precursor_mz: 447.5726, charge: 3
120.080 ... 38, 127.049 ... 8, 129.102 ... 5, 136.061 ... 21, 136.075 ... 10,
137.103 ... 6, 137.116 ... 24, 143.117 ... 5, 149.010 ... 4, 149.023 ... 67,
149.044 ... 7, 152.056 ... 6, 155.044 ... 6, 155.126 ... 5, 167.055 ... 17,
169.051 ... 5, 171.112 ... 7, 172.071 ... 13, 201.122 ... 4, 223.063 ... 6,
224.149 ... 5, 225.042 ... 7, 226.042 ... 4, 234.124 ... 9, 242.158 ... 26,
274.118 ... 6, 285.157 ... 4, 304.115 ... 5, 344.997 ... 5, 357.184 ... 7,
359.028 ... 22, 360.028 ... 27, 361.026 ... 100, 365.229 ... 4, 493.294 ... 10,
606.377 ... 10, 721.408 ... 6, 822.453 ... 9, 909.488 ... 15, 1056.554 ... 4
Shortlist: {"IGNFSTDIK(+8.01)DSK(+8.01)": "almost certain"}
Monoisotopic mass: 1339.6954 Da
Matched intensity: 34%
Cleavages seen: 10 of 11
Protein: Plastin-2 (LCP1, P13796)
Precursor neutral mass: 1339.696 Da
Peak annotations: F immonium = 120.080 | y1-H2O+ = 137.116 | a2+ = 143.117 | y1+ = 155.126 | b2+ = 171.112 | y2-H2O+ = 224.149 | y2+ = 242.158 | b3+ = 285.157 | internal STD = 304.115 | y3+ = 357.184 | internal DIK(+8.01) = 365.229 | y4+ = 493.294 | y5+ = 606.377 | y6+ = 721.408 | y7+ = 822.453 | y8+ = 909.488 | y9+ = 1056.554

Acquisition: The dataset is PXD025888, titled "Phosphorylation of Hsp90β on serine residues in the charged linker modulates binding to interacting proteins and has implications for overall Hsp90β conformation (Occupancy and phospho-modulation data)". In terms of species, the sample is from Homo sapiens. The spectra were recorded on Orbitrap Fusion.